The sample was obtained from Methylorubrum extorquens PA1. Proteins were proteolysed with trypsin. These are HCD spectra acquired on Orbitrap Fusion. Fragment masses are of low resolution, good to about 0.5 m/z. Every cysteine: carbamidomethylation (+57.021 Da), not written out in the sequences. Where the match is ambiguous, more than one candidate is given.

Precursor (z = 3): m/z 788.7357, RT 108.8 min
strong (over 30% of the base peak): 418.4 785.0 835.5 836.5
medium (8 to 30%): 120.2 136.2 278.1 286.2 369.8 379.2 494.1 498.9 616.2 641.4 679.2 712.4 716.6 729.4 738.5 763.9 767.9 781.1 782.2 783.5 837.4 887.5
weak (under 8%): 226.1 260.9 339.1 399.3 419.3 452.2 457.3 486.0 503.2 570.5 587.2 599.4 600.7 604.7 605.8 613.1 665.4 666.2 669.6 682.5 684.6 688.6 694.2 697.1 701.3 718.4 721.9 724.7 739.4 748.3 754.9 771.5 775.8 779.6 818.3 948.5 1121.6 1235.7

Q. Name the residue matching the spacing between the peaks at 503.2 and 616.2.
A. Spacing 113.0 -> leucine or isoleucine (L/I), residue mass 113.1.

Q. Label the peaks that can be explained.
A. 379.2 -> y3 +FGR, 641.4 -> y5 +FD, 738.5 -> y6 +P, 369.8 -> y6(2+), 835.5 -> y7 +P, 418.4 -> y7(2+), 948.5 -> y8 +L, 278.1 -> b2 +YN, 503.2 -> b5 +PGA, 616.2 -> b6 +L, 729.4 -> b7 +I, 781.1 -> y14-H2O(2+), 712.4 -> b7-NH3, 120.2 -> imm. F, 136.2 -> imm. Y, 739.4 -> y6 M+1, 836.5 -> y7 M+1

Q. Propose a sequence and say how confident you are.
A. YNPGALIGDVISDTLPPFDFGR - very high

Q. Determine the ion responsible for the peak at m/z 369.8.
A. That peak, m/z 369.8, is y6(2+): the last 6 residues (PFDFGR), charge 2+.

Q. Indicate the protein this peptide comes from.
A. Transcription termination/antitermination protein NusA (nusA, A0A2N9AQV6), residues 89 to 110.

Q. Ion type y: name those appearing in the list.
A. y3, y5, y6, y7 and y8.